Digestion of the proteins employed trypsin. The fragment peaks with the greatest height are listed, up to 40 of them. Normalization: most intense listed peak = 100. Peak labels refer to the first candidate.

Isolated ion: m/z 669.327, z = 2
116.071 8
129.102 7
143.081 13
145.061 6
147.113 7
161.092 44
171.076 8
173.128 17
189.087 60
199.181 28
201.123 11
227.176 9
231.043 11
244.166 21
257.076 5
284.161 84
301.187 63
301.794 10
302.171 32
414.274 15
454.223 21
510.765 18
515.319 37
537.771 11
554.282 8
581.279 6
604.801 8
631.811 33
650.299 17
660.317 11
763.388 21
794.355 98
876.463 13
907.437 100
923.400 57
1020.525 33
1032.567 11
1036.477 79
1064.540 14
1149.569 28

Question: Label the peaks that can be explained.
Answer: 147.113 (y1 +K) | 244.166 (y2 +P) | 301.187 (y3 +G) | 414.274 (y4 +I) | 515.319 (y5 +T) | 923.400 (y6 +C[+305.0682]) | 1036.477 (y7 +I) | 1149.569 (y8 +I) | 189.087 (b2 +TS) | 302.171 (b3 +I) | 129.102 (y1-H2O) | 171.076 (b2-H2O) | 284.161 (b3-H2O) | 161.092 (a2) | 660.317 (p-H2O++) | 173.128 (SI-CO internal) | 199.181 (II-CO internal) | 201.123 (SI internal) | 227.176 (II internal)

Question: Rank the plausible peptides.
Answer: TSIIC[+305.0682]TIGPK
Chance of being right: 90%